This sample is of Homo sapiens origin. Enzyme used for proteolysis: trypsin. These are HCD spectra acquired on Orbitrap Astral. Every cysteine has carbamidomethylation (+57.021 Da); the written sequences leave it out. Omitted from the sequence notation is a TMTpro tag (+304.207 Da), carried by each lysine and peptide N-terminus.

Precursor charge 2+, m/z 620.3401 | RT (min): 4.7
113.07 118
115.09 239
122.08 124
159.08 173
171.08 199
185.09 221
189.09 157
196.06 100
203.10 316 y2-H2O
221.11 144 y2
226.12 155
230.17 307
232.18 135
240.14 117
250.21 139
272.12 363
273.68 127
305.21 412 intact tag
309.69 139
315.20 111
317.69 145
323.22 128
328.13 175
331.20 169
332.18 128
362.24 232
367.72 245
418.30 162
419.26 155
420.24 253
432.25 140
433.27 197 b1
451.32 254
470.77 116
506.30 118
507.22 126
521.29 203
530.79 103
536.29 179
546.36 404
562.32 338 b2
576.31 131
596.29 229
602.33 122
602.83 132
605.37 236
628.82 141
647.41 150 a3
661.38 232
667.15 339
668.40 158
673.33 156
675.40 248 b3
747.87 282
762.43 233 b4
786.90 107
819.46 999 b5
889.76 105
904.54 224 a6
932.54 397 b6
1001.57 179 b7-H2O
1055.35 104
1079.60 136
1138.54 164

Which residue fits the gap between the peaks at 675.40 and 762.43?
The residue mass of serine (S) is 87.03, which matches the gap of 87.03.

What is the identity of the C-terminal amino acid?
That is threonine (T).

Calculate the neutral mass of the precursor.
Mass (neutral) 1238.666 Da, computed as (m/z − 1.00728) × 2.

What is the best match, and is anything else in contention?
QELSGISTT
Posterior probability: 99%

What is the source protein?
Ena/VASP-like protein (EVL, Q9UI08), residues 408 to 416.